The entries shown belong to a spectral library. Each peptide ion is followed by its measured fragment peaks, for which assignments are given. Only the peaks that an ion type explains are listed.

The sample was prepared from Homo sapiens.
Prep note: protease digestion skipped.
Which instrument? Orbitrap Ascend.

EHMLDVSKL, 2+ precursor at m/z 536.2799
- 110.071	17 imm(H)
- 132.102	11 y(1)
- 215.139	17 y(4)-NH3²⁺
- 243.171	8 y(2)-NH3
- 249.098	95 b(2)-H2O
- 260.197	31 y(2)
- 267.109	67 b(2)
- 347.229	22 y(3)
- 360.160	10 int. MLD
- 380.139	33 b(3)-H2O
- 398.149	41 b(3)
- 446.299	21 y(4)
- 459.228	8 int. MLDV
- 493.223	11 b(4)-H2O
- 561.326	19 y(5)
- 608.251	59 b(5)-H2O
- 626.258	15 b(5)
- 674.410	35 y(6)
- 707.324	9 b(6)-H2O
- 725.331	38 b(6)
- 794.353	36 b(7)-H2O
- 805.449	100 y(7)
- 812.364	26 b(7)
- 940.456	48 b(8)
- 942.504	45 y(8)
- 1071.550	84 p
Confidence: 99%

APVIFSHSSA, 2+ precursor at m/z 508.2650
- 110.071	17 imm(H)
- 120.081	7 imm(F)
- 141.102	35 a(2)
- 159.077	20 y(2)-H2O
- 169.097	17 b(2)
- 177.087	5 y(2)
- 240.171	4 a(3)
- 268.166	26 b(3)
- 310.213	6 int. PVI
- 353.255	10 a(4)
- 372.168	8 int. FSH
- 381.250	8 b(4)
- 383.167	4 y(4)-H2O
- 401.178	14 y(4)
- 411.222	30 b(8)-H2O²⁺
- 485.252	7 int. IFSH
- 488.209	16 y(5)
- 617.267	8 y(6)-H2O
- 635.278	68 y(6)
- 681.373	5 int. PVIFSH
- 730.353	13 y(7)-H2O
- 748.363	100 y(7)
- 847.432	58 y(8)
- 926.472	17 b(9)
- 944.487	97 y(9)
- 1015.521	35 p
Confidence: 99%